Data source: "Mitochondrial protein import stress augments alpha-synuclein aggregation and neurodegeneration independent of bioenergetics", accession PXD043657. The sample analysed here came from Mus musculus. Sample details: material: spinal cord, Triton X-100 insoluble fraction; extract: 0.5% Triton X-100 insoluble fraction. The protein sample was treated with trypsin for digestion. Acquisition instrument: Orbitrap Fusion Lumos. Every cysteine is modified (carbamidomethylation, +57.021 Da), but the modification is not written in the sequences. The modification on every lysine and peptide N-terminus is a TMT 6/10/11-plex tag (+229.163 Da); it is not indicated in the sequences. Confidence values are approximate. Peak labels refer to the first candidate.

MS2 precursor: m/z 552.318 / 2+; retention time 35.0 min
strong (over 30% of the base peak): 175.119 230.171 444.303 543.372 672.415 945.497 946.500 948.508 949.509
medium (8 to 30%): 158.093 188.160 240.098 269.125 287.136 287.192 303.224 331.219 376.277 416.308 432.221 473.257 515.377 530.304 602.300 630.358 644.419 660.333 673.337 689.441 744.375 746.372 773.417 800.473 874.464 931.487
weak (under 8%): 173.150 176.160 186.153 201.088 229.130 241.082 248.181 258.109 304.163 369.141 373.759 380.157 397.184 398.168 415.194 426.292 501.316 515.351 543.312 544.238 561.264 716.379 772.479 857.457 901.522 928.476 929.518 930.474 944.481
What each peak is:
| m/z | ion |
|---|---|
| 158.093 | y1-NH3 |
| 175.119 | y1 |
| 230.171 | cleaved tag |
| 240.098 | int. EQ-H2O |
| 258.109 | int. EQ |
| 287.136 | y2-NH3 |
| 303.224 | a1 |
| 304.163 | y2 |
| 331.219 | b1 |
| 415.194 | y3-NH3 |
| 416.308 | a2 |
| 426.292 | b2-H2O |
| 432.221 | y3 |
| 444.303 | b2 |
| 515.377 | a3 |
| 543.312 | p-H2O++ |
| 543.372 | b3 |
| 544.238 | y4-NH3 |
| 561.264 | y4 |
| 644.419 | a4 |
| 660.333 | y5 |
| 672.415 | b4 |
| 772.479 | a5 |
| 773.417 | y6 |
| 800.473 | b5 |
| 901.522 | a6 |
| 929.518 | b6 |
Peptide: TLVEQER, probability 0.99
Share of listed intensity explained: 54%; Bonds covered: 6 of 6; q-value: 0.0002; Order not shown by the fragments: none